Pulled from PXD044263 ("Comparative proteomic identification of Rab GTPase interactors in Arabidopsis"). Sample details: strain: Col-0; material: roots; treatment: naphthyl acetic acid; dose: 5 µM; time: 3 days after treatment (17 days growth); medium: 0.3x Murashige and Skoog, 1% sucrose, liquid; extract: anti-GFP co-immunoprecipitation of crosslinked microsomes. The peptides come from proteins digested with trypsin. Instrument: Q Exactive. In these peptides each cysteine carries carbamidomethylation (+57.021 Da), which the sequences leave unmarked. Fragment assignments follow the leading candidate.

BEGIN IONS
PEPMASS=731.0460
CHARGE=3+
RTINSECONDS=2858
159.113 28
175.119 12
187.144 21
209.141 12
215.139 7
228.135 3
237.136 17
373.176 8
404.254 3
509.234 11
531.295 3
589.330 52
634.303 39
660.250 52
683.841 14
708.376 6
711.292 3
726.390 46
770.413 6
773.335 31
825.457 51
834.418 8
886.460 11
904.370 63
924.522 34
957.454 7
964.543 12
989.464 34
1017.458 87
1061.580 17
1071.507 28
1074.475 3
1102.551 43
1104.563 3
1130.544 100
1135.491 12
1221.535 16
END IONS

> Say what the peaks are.
404.25 y4; 589.33 y6 +GQ; 726.39 y7 +H; 825.46 y8 +V; 924.52 y9 +V; 1061.58 y10 +H; 531.30 y10^2; 660.25 b5; 773.34 b6 +I; 904.37 b7 +M; 1017.46 b8 +L; 509.23 b8^2; 1130.54 b9 +I; 634.30 b10^2 +H; 683.84 b11^2 +V; 708.38 y7-18; 957.45 b17-18^2; 989.46 a8; 1102.55 a9; 209.14 int. HV-28; 237.14 int. HV

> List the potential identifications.
NCRNDIMLIHVVHGQGSIK (firm, 99%)

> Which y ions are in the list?
y4, y6, y7, y8, y9 and y10.

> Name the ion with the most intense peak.
The annotation at m/z 1130.544 is b9, which stands for the first 9 residues (NCRNDIMLI), charge 1+.